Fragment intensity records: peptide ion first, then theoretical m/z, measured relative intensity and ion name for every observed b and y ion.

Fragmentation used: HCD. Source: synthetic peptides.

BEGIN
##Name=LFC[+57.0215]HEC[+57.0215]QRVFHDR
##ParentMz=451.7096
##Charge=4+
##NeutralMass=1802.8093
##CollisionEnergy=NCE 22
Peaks
(175.119 0.04) <y1>
(261.160 0.05) <b2>
(279.628 0.01) <b4++>
(290.146 0.01) <y2>
(416.196 0.01) <y9+++>
(461.883 0.09) <y10+++>
(479.254 0.01) <y7++>
(515.226 0.78) <y11+++>
(559.270 0.04) <y8++>
(564.249 1.00) <y12+++>
(623.791 0.06) <y9++>
(692.320 0.08) <y10++>
END

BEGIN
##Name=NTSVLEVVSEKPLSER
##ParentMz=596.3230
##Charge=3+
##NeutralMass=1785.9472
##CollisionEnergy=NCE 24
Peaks
(175.119 0.03) <y1>
(216.098 0.32) <b2>
(303.130 0.02) <b3>
(365.216 0.01) <y6++>
(402.198 0.01) <b4>
(473.254 0.05) <y8++>
(504.278 0.02) <y4>
(515.282 0.02) <b5>
(522.788 0.05) <y9++>
(572.322 0.08) <y10++>
(601.330 0.10) <y5>
(636.843 0.17) <y11++>
(693.385 0.50) <y12++>
(729.425 0.02) <y6>
(742.920 0.27) <y13++>
(786.436 1.00) <y14++>
(836.959 0.07) <y15++>
(842.462 0.12) <b8>
(945.500 0.03) <y8>
(1044.568 0.02) <y9>
END

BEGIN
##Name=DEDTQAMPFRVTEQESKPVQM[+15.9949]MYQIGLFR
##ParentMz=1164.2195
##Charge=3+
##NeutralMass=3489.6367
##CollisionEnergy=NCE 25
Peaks
(175.119 0.24) <y1>
(360.104 0.12) <b3>
(461.151 0.13) <b4>
(492.293 0.36) <y4>
(589.210 0.10) <b5>
(660.247 0.55) <b6>
(733.436 0.10) <y6>
(749.881 0.49) <y12++>
(791.288 0.20) <b7>
(813.928 0.15) <y13++>
(857.444 0.21) <y14++>
(889.388 0.16) <b15++>
(896.499 0.15) <y7>
(996.952 0.13) <b17++>
(1174.575 0.21) <y9>
(1302.633 0.23) <y10>
(1350.685 0.14) <y22++>
(1391.626 0.10) <b12>
(1498.755 1.00) <y12>
(1520.669 0.21) <b13>
(1648.727 0.17) <b14>
(1777.770 0.17) <b15>
(1864.802 0.20) <b16>
(1992.897 0.15) <b17>
END

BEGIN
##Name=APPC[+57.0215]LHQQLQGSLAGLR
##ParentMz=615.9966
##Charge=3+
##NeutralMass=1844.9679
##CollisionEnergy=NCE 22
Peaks
(169.097 0.20) <b2>
(175.119 0.01) <y1>
(345.224 0.02) <y3>
(401.233 0.01) <y8++>
(402.695 0.01) <b7++>
(416.262 0.03) <y4>
(457.775 0.01) <y9++>
(466.724 0.04) <b8++>
(521.804 0.01) <y10++>
(523.266 0.07) <b9++>
(529.346 0.02) <y5>
(539.265 0.01) <b5>
(585.833 0.02) <y11++>
(587.295 0.08) <b10++>
(654.363 0.01) <y12++>
(659.322 0.01) <b12++>
(673.399 0.11) <y7>
(676.324 0.01) <b6>
(710.905 0.01) <y13++>
(715.864 0.01) <b13++>
(751.383 0.01) <b14++>
(790.920 0.02) <y14++>
(801.458 0.07) <y8>
(804.382 0.01) <b7>
(839.446 1.00) <y15++>
(887.973 0.02) <y16++>
(914.542 0.02) <y9>
(932.441 0.01) <b8>
(1042.600 0.01) <y10>
(1045.525 0.01) <b9>
END

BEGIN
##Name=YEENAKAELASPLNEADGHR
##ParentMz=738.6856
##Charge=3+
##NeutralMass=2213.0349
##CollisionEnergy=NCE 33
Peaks
(175.119 0.37) <y1>
(293.113 0.32) <b2>
(369.199 0.65) <y3>
(422.156 0.09) <b3>
(456.220 0.09) <y8++>
(484.226 0.22) <y4>
(504.746 0.68) <y9++>
(548.263 0.19) <y10++>
(555.263 0.50) <y5>
(607.236 0.16) <b5>
(652.312 0.08) <b12++>
(684.306 0.41) <y6>
(798.349 1.00) <y7>
(806.368 0.13) <b7>
(911.433 0.39) <y8>
(935.411 0.26) <b8>
(1008.486 0.69) <y9>
(1048.495 0.11) <b9>
(1095.518 0.18) <y10>
(1119.532 0.11) <b10>
(1206.564 0.17) <b11>
END

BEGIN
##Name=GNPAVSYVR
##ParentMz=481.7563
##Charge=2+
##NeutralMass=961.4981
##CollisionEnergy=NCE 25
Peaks
(172.072 0.07) <b2>
(175.119 0.01) <y1>
(269.124 0.02) <b3>
(274.187 0.01) <y2>
(340.162 0.03) <b4>
(347.698 0.01) <y6++>
(396.224 1.00) <y7++>
(437.251 0.03) <y3>
(439.230 0.01) <b5>
(453.246 0.01) <y8++>
(524.283 0.18) <y4>
(526.262 0.01) <b6>
(623.351 0.18) <y5>
(694.388 0.08) <y6>
(788.394 0.01) <b8>
(791.441 0.15) <y7>
END

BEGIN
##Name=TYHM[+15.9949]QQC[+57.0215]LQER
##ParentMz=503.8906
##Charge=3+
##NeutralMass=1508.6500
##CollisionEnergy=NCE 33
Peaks
(175.119 0.36) <y1>
(304.162 0.23) <y2>
(339.139 0.26) <b5++>
(402.177 0.14) <b3>
(403.169 0.27) <b6++>
(432.220 1.00) <y3>
(545.304 0.93) <y4>
(549.213 0.08) <b4>
(623.277 0.14) <y9++>
(677.271 0.15) <b5>
(705.335 0.81) <y5>
(805.330 0.08) <b6>
(833.393 0.09) <y6>
END

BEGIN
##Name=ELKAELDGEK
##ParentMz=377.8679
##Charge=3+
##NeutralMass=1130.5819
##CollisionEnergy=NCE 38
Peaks
(147.113 0.95) <y1>
(167.092 0.01) <y3++>
(243.134 0.01) <b2>
(276.155 0.14) <y2>
(281.148 0.01) <y5++>
(333.177 1.00) <y3>
(371.229 0.01) <b3>
(442.266 0.08) <b4>
(445.235 0.01) <y8++>
(448.204 0.66) <y4>
(561.288 0.09) <y5>
(571.309 0.02) <b5>
(690.330 0.02) <y6>
(761.368 0.06) <y7>
(889.463 0.01) <y8>
END

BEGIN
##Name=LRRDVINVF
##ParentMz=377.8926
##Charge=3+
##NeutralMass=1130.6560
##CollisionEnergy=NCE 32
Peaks
(166.086 0.36) <y1>
(213.650 0.01) <b3++>
(265.155 0.01) <y2>
(270.192 0.01) <b2>
(271.164 0.56) <b4++>
(320.698 0.17) <b5++>
(377.240 0.17) <b6++>
(434.262 1.00) <b7++>
(483.796 0.02) <b8++>
(541.320 0.01) <b4>
(640.389 0.02) <b5>
(753.473 0.01) <b6>
(867.516 0.06) <b7>
END

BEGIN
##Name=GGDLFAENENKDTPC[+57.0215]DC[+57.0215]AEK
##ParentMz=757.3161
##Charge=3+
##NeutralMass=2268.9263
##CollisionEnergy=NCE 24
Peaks
(115.050 0.03) <b2>
(147.113 0.04) <y1>
(230.077 0.35) <b3>
(276.155 0.02) <y2>
(343.161 0.28) <b4>
(347.193 0.02) <y3>
(440.170 0.32) <y7++>
(490.230 0.20) <b5>
(490.694 0.03) <y8++>
(507.223 0.08) <y4>
(561.267 0.08) <b6>
(612.255 0.03) <y10++>
(622.250 0.03) <y5>
(645.784 0.03) <b12++>
(669.277 0.08) <y11++>
(690.309 0.04) <b7>
(696.307 0.10) <b13++>
(733.798 0.04) <y12++>
(782.281 0.08) <y6>
(790.819 0.23) <y13++>
(804.352 0.01) <b8>
(855.341 0.34) <y14++>
(879.333 0.42) <y7>
(882.362 0.10) <b16++>
(890.859 1.00) <y15++>
(933.395 0.01) <b9>
(964.393 0.93) <y16++>
(980.381 0.07) <y8>
(1020.935 0.07) <y17++>
(1078.449 0.03) <y18++>
(1095.408 0.05) <y9>
(1223.503 0.01) <y10>
(1290.560 0.02) <b12>
(1337.546 0.01) <y11>
(1391.607 0.05) <b13>
(1709.674 0.01) <y14>
END

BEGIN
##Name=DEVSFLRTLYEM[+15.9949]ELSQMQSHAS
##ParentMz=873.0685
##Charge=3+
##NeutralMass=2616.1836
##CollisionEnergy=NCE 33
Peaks
(106.050 0.04) <y1>
(245.077 1.00) <b2>
(314.146 0.24) <y3>
(344.145 0.14) <b3>
(401.178 0.19) <y4>
(431.177 0.10) <b4>
(529.237 0.12) <y5>
(660.277 0.25) <y6>
(788.336 0.09) <y7>
(847.431 0.16) <b7>
(875.368 0.58) <y8>
(948.479 0.13) <b8>
(988.452 0.22) <y9>
(1061.563 0.27) <b9>
(1094.014 0.15) <y18++>
(1137.530 0.19) <y19++>
(1224.626 0.23) <b10>
END

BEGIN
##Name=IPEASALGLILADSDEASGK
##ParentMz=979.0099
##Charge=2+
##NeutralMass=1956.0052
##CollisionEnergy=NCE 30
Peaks
(147.113 0.05) <y1>
(204.134 0.16) <y2>
(211.144 0.21) <b2>
(291.166 0.28) <y3>
(340.187 0.24) <b3>
(362.203 0.21) <y4>
(411.224 0.24) <b4>
(491.246 0.21) <y5>
(498.256 0.16) <b5>
(569.293 0.82) <b6>
(606.273 0.09) <y6>
(682.377 0.29) <b7>
(693.305 0.35) <y7>
(739.398 0.43) <b8>
(808.332 0.37) <y8>
(852.483 0.45) <b9>
(879.369 0.60) <y9>
(922.468 0.32) <y19++>
(965.567 0.28) <b10>
(992.453 0.88) <y10>
(1078.651 0.06) <b11>
(1105.537 0.62) <y11>
(1149.688 0.04) <b12>
(1218.621 0.22) <y12>
(1264.715 0.03) <b13>
(1275.643 1.00) <y13>
(1388.727 0.44) <y14>
(1459.764 0.18) <y15>
(1546.796 0.22) <y16>
(1617.833 0.16) <y17>
(1746.876 0.05) <y18>
END

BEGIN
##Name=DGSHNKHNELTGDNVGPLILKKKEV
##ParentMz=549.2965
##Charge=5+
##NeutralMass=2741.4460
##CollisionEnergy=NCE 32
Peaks
(118.086 0.04) <y1>
(173.056 0.03) <b2>
(211.143 0.09) <y5+++>
(247.129 0.01) <y2>
(252.163 0.01) <y4++>
(260.088 0.01) <b3>
(316.211 0.01) <y5++>
(324.227 0.04) <y8+++>
(340.481 0.01) <b9+++>
(356.578 0.09) <y9+++>
(372.753 0.01) <y6++>
(375.224 0.07) <y3>
(375.585 0.03) <y10+++>
(378.176 0.01) <b10+++>
(388.675 0.01) <b7++>
(397.147 0.03) <b4>
(408.608 0.01) <y11+++>
(411.858 0.02) <b11+++>
(429.295 0.04) <y7++>
(430.866 0.01) <b12+++>
(445.697 0.02) <b8++>
(469.208 0.05) <b13+++>
(485.837 0.08) <y8++>
(503.319 0.08) <y4>
(507.222 0.03) <b14+++>
(510.218 0.12) <b9++>
(511.190 0.02) <b5>
(534.363 0.43) <y9++>
(540.245 0.01) <b15+++>
(559.252 0.01) <b16+++>
(562.874 1.00) <y10++>
(566.760 0.19) <b10++>
(612.408 0.09) <y11++>
(617.284 0.14) <b11++>
(631.414 0.08) <y5>
(639.284 0.02) <b6>
(645.795 0.11) <b12++>
(656.377 0.01) <y18+++>
(669.429 0.02) <y12++>
(703.308 0.30) <b13++>
(726.943 0.01) <y13++>
(744.498 0.10) <y6>
(760.330 0.39) <b14++>
(857.582 0.06) <y7>
(890.386 0.01) <b8>
(970.666 0.02) <y8>
(1019.429 0.01) <b9>
(1067.719 0.01) <y9>
(1132.513 0.01) <b10>
END